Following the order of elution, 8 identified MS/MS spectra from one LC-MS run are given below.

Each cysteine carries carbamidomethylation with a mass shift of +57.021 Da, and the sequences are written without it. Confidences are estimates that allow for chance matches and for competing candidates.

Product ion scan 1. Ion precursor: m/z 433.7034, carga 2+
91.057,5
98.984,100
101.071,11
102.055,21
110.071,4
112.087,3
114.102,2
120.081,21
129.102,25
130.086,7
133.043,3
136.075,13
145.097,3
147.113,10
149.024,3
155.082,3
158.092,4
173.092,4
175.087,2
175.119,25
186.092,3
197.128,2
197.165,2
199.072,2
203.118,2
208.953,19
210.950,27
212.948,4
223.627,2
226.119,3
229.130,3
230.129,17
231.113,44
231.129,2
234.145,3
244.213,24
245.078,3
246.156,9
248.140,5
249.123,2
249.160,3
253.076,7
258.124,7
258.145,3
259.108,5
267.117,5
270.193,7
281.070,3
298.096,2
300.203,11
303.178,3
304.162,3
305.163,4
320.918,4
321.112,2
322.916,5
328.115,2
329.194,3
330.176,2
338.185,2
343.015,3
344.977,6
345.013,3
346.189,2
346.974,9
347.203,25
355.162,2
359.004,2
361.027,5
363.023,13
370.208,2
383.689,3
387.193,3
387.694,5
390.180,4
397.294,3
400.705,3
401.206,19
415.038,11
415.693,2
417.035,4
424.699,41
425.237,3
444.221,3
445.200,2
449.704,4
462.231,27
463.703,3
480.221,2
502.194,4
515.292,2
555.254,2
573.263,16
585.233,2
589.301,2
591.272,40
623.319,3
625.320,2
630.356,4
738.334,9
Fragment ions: 101.071 a1+; 102.055 imm. E; 112.087 imm. R-NH3; 120.081 imm. F; 158.092 y1-NH3+; 175.119 y1+; 229.130 y2-NH3+; 246.156 y2+; 248.140 a2+; 258.124 b2-H2O+; 259.108 b2-NH3+; 329.194 y3-H2O+; 330.176 y3-NH3+; 347.203 y3+; 424.699 prec-H2O++; 444.221 y4-H2O+; 445.200 y4-NH3+; 462.231 y4+; 502.194 b4-H2O+; 573.263 y5-H2O+; 591.272 y5+
Top candidate: QFEDTAR
ID confidence: high, 99%

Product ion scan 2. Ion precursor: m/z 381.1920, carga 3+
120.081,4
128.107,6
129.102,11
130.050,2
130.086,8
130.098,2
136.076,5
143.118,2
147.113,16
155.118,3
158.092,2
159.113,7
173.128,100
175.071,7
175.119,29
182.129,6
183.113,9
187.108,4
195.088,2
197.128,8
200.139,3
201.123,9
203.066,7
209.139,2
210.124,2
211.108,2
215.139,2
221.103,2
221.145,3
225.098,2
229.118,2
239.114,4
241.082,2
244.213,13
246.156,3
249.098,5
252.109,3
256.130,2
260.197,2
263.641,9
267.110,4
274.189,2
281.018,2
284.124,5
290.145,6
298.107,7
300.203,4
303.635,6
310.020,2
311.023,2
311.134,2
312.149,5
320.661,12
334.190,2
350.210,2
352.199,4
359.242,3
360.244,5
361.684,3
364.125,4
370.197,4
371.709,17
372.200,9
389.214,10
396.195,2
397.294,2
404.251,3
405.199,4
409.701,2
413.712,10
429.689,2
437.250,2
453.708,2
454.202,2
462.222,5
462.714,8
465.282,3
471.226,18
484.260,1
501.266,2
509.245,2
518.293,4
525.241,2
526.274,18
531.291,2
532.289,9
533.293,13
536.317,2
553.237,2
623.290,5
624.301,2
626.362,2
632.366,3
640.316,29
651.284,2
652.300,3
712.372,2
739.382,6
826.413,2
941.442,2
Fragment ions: 158.092 y1-NH3+; 159.113 int(SV-CO); 173.128 a2+; 175.071 int(DS-CO); 175.119 y1+; 183.113 b2-H2O+; 187.108 int(SV); 201.123 b2+; 203.066 int(DS); 229.118 int(ID); 252.109 int(NH); 263.641 y4++; 290.145 y2+; 312.149 y5-NH3++; 320.661 y5++; 361.684 y6-NH3++; 370.197 y6++; 389.214 y3+; 405.199 y7-NH3++; 413.712 y7++; 462.222 y8-H2O++; 462.714 y8-NH3++; 471.226 y8++; 509.245 y4-NH3+; 526.274 y4+; 623.290 y5-NH3+; 640.316 y5+; 739.382 y6+; 826.413 y7+; 941.442 y8+
Top candidate: SIDSVNHVDR
ID confidence: high, 99%

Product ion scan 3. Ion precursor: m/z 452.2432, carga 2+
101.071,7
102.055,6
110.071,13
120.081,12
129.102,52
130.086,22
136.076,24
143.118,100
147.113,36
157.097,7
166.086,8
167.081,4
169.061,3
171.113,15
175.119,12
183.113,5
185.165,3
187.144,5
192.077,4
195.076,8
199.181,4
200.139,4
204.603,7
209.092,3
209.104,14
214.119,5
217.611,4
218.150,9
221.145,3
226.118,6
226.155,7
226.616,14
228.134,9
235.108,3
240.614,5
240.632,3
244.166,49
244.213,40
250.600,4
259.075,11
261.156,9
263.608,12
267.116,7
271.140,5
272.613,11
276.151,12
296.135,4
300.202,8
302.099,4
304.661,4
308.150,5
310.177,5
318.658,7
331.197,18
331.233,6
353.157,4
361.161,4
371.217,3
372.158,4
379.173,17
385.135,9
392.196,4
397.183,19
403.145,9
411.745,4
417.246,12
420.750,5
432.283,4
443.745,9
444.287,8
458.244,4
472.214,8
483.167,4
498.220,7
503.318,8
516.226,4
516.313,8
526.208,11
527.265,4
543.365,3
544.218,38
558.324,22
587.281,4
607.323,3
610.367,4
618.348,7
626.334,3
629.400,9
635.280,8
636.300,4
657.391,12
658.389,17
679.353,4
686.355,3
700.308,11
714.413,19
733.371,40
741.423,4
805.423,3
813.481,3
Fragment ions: 129.102 y1-H2O+; 130.086 y1-NH3+; 143.118 a2+; 147.113 y1+; 171.113 b2+; 200.139 y2-H2O+; 218.150 y2+; 302.099 int(DDA); 331.233 y3+; 403.145 int(DDAT); 432.283 y4+; 503.318 y5+; 618.348 y6+; 733.371 y7+
Top candidate: GIDDATLAK
ID confidence: high, 99%
Probably co-isolated: AHSTM[Oxidation]VGVNLSPK/3 at m/z 452.90, with 209.104 b2+; 244.166 y2+; 296.135 b3+; 331.197 y3+; 397.183 b4+; 544.218 b5+; 558.324 y5+; 657.391 y6+; 700.308 b7+; 714.413 y7+; 813.481 y8+

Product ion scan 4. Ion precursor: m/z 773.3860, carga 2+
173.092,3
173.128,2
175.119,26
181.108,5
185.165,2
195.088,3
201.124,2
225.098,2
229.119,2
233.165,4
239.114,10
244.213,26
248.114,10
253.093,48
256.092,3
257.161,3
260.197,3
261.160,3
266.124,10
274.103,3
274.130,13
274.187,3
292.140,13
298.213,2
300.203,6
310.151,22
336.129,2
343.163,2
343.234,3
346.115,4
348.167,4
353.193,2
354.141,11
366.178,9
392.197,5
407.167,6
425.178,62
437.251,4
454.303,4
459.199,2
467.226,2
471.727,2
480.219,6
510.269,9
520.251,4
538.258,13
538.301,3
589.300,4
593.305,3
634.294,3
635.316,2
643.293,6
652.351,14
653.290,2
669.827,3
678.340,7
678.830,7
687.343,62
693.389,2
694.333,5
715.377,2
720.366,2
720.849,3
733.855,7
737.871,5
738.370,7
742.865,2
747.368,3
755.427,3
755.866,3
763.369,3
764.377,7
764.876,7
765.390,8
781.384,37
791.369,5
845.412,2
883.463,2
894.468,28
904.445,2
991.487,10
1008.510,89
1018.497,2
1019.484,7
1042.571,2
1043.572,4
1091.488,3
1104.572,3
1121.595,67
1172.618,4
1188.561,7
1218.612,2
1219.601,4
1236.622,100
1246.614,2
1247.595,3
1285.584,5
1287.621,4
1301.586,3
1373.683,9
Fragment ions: 173.092 b2+; 175.119 y1+; 201.124 int(DI-CO); 225.098 int(HD-CO); 229.119 int(DI); 239.114 int(TH); 253.093 int(HD); 257.161 y2-NH3+; 274.187 y2+; 292.140 b3-H2O+; 310.151 b3+; 336.129 int(THD-H2O); 343.163 int(DIN); 354.141 int(THD); 366.178 int(HDI); 407.167 b4-H2O+; 425.178 b4+; 437.251 y3+; 467.226 int(THDI); 480.219 int(HDIN); 510.269 a5+; 520.251 b5-H2O+; 538.258 b5+; 538.301 y4+; 634.294 b6-H2O+; 635.316 y5-NH3+; 678.340 y11-H2O++; 678.830 y11-NH3++; 687.343 y11++; 737.871 y12++; 738.370 y12++ iso1; 763.369 y6-H2O+; 764.377 prec-H2O++; 764.876 prec-NH3++; 765.390 b7+; 781.384 y6+; 894.468 y7+; 991.487 y8-NH3+; 1008.510 y8+; 1104.572 y9-NH3+; 1121.595 y9+; 1218.612 y10-H2O+; 1219.601 y10-NH3+; 1236.622 y10+; 1373.683 y11+
Top candidate: ATHDINIENTYVR
ID confidence: high, 99%

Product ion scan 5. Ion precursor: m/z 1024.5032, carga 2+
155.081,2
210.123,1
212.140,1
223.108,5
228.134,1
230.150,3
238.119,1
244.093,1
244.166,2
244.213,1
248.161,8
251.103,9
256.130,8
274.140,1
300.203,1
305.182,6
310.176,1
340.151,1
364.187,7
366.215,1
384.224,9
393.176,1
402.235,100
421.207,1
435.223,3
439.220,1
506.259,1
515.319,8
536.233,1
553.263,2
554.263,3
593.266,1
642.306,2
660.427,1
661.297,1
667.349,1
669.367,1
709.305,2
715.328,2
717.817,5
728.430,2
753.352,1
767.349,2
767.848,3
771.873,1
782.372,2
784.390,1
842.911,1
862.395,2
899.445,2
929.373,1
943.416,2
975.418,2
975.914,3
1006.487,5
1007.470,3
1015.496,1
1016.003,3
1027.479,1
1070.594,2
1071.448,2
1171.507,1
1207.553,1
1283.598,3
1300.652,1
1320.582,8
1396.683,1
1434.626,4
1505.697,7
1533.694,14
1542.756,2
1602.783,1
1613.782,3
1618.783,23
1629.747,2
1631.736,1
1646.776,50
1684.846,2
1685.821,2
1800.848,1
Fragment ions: 155.081 int(PG); 223.108 a2+; 230.150 y2-H2O+; 238.119 int(PGT-H2O); 244.093 int(QD); 248.161 y2+; 251.103 b2+; 256.130 int(PGT); 305.182 y3+; 364.187 b3+; 384.224 y4-H2O+; 402.235 y4+; 435.223 b4+; 506.259 b5+; 515.319 y5+; 709.305 b13-NH3++; 717.817 b13++; 728.430 y7+; 767.349 b14++; 767.848 b14++ iso1; 771.873 y14++; 842.911 y16++; 1015.496 prec-H2O++; 1016.003 prec-H2O++ iso1; 1070.594 y10+; 1300.652 y12+; 1320.582 b12+; 1434.626 b13+; 1505.697 a14+; 1533.694 b14+; 1542.756 y14+; 1613.782 y15+; 1618.783 a15+; 1629.747 b15-NH3+; 1646.776 b15+; 1800.848 b17+
Top candidate: SYIAANQDDRADNVIPGTK
ID confidence: high, 99%

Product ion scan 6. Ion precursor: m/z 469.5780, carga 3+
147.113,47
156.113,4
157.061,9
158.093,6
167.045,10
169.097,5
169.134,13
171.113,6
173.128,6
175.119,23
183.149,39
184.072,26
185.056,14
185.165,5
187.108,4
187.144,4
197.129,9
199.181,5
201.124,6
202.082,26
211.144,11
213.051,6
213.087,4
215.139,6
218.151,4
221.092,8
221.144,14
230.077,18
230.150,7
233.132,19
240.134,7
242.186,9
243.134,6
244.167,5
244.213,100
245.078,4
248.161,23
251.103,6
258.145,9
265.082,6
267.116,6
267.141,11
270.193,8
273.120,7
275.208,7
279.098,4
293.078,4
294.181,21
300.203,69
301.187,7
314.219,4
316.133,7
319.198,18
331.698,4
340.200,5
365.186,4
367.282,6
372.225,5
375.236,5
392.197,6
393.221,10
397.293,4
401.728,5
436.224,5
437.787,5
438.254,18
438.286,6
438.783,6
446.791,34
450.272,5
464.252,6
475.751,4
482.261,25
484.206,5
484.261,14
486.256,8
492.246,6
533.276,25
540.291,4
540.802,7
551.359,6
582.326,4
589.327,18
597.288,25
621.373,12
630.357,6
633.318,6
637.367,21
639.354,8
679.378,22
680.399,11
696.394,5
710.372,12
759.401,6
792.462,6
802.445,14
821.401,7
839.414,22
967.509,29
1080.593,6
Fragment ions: 147.113 y1+; 202.082 a2+; 213.051 b2-NH3+; 230.077 b2+; 230.150 y2-H2O+; 248.161 y2+; 301.187 y3-H2O+; 319.198 y3+; 393.221 y10+++; 464.252 y4-H2O+; 482.261 y4+; 484.261 y8++; 486.256 int(KELD); 540.802 y9++; 589.327 y10++; 597.288 y5+; 696.394 int(PIKELD); 710.372 y6+; 821.401 y7-H2O+; 839.414 y7+; 967.509 y8+; 1080.593 y9+
Top candidate: NDPIKELDYATK
ID confidence: high, 99%

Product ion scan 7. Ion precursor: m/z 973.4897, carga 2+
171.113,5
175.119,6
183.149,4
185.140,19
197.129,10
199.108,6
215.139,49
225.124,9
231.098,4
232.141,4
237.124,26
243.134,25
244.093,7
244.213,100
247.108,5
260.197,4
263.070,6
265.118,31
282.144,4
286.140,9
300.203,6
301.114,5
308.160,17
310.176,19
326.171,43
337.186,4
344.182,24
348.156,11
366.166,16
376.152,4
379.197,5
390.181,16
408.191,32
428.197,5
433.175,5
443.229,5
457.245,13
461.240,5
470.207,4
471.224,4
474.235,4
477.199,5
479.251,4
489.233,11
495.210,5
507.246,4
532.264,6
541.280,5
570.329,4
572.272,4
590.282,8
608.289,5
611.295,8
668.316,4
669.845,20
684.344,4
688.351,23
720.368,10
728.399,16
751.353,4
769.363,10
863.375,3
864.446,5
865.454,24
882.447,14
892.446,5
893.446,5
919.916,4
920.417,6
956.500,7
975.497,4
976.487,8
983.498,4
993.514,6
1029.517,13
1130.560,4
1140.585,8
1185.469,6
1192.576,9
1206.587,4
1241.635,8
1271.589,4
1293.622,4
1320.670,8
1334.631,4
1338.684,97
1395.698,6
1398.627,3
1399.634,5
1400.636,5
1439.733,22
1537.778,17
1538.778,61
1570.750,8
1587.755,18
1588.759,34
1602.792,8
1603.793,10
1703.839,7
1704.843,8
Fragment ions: 215.139 a2+; 225.124 b2-H2O+; 243.134 b2+; 310.176 y2+; 326.171 b3-H2O+; 344.182 b3+; 348.156 int(TYT-H2O); 366.166 int(TYT); 457.245 y3+; 474.235 int(PTFQ); 479.251 a4+; 489.233 b4-H2O+; 507.246 b4+; 570.329 y4+; 590.282 b5-H2O+; 608.289 b5+; 611.295 int(PTFQH); 668.316 int(PTFQHG); 669.845 y11++; 720.368 y12++; 728.399 y6+; 865.454 y7+; 975.497 y8-H2O+; 976.487 y8-NH3+; 993.514 y8+; 1140.585 y9+; 1241.635 y10+; 1320.670 y11-H2O+; 1338.684 y11+; 1439.733 y12+; 1602.792 y13+; 1603.793 y13+ iso1; 1703.839 y14+; 1704.843 y14+ iso1
Top candidate: EITYTPTFQHGTIFYK
ID confidence: high, 99%
Probably co-isolated: GLDM[Oxidation]IETQM[Oxidation]GFPSDELK/2 at m/z 971.94, with 171.113 b2+; 260.197 y2+; 286.140 b3+; 433.175 b4+; 688.351 y6+; 892.446 y8+

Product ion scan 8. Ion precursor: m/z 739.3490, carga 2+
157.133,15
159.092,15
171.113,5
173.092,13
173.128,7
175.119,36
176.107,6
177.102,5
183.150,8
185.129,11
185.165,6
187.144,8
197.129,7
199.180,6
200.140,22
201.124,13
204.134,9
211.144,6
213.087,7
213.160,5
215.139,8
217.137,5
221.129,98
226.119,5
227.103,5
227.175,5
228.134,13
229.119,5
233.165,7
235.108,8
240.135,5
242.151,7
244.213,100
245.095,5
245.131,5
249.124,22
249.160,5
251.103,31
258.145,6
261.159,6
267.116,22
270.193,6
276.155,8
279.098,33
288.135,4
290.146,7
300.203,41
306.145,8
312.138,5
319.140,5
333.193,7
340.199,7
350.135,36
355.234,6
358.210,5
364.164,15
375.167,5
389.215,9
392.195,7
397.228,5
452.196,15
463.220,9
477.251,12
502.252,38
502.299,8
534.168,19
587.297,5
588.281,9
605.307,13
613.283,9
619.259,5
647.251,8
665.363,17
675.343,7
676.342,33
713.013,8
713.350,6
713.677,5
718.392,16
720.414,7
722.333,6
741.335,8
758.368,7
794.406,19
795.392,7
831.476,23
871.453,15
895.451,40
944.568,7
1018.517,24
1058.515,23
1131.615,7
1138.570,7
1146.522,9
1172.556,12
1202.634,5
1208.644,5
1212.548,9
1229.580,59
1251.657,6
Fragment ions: 175.119 y1+; 221.129 a2+; 249.124 b2+; 288.135 b3-H2O+; 290.146 y2+; 306.145 b3+; 319.140 int(FGN); 389.215 y3+; 502.299 y4+; 665.363 y5+; 794.406 y6+; 895.451 y7+; 1058.515 y8+; 1172.556 y9+; 1212.548 y10-NH3+; 1229.580 y10+
Top candidate: TFGNYTEYLVDR
ID confidence: high, 99%

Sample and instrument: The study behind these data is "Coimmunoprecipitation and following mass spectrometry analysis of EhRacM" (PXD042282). Sample species: Entamoeba histolytica HM-1:IMSS. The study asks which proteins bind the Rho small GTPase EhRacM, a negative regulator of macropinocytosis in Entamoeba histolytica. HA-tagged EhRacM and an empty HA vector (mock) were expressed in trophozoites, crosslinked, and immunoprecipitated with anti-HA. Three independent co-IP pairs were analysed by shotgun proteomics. Conditions of this sample: strain: HM-1:IMSS; material: trophozoites; genotype: empty vector (pEhEx-HA mock); treatment: DSP crosslinking; medium: BIS medium; extract: anti-HA co-immunoprecipitation eluate. Digestion protease: trypsin. The instrument in this experiment was Orbitrap Fusion Lumos.